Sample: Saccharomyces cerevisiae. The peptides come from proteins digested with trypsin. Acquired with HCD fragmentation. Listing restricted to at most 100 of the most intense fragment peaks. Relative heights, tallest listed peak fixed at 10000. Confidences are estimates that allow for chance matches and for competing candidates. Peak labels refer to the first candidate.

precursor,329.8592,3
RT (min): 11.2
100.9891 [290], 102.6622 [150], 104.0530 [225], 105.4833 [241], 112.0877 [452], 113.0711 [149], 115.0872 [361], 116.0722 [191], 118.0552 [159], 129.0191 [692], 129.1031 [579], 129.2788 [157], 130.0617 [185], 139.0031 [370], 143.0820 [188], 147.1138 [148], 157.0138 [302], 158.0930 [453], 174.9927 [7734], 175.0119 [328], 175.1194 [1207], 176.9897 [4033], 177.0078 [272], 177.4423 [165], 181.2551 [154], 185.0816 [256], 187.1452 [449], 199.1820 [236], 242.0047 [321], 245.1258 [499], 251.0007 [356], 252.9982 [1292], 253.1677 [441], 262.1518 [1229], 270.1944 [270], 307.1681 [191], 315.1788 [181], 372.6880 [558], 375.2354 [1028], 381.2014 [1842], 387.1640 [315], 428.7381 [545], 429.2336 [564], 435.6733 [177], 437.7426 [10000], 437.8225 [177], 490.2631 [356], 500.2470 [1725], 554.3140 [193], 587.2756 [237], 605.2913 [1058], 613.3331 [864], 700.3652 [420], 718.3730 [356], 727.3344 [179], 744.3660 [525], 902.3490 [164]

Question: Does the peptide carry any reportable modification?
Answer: No modifications to list.

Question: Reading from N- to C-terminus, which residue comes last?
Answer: That is arginine (R).

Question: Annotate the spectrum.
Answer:
* 175.12 = y1+ +R
* 262.15 = y2+ +S
* 375.24 = y3+ +I
* 490.26 = y4+ +D
* 605.29 = y5+ +D
* 381.20 = y6++ +R
* 437.74 = y7++ +L
* 613.33 = b5+
* 307.17 = b5++
* 158.09 = y1-NH3+
* 245.13 = y2-NH3+
* 587.28 = y5-H2O+
* 744.37 = y6-NH3+
* 372.69 = y6-NH3++
* 428.74 = y7-H2O++
* 429.23 = y7-NH3++
* 199.18 = a2+
* 270.19 = int LR
* 387.16 = int RDD
* 500.25 = int LRDD
* 112.09 = immonium R-NH3

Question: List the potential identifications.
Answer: ILRDDISR (confidence 99%)

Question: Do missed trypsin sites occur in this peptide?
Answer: missed=1; after R3.